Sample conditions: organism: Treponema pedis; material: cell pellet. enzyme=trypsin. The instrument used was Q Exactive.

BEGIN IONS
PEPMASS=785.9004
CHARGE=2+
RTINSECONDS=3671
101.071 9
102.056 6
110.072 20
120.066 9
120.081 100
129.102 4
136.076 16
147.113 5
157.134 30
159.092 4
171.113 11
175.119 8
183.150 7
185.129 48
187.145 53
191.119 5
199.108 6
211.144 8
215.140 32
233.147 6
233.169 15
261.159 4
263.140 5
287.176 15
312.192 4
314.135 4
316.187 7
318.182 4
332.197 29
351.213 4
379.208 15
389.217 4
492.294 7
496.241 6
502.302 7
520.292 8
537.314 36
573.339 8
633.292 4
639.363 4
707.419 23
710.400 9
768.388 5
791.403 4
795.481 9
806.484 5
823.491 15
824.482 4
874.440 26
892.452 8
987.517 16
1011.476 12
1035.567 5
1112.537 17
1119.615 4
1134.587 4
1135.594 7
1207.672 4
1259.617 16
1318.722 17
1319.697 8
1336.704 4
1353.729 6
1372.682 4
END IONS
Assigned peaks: 175.119 = y1, 768.388 = y6, 1112.537 = y9, 1372.682 = y11, 199.108 = b2, 312.192 = b3, 171.113 = a2, 102.056 = Imm-E, 120.081 = Imm-F, 136.076 = Imm-Y, 159.092 = Imm-W
Rank 1: TPLFTGWSTEYLR
Estimated probability: 99%
Theoretical neutral mass: 1569.7827 Da
Error: +2.2 ppm
Protein: diguanylate cyclase (TPE_0510, S6A2V8)
Residues: 24-36
Observed mass: 1569.786 Da
Residues the ladder does not order: T1-P2, T5-W7, S8-L12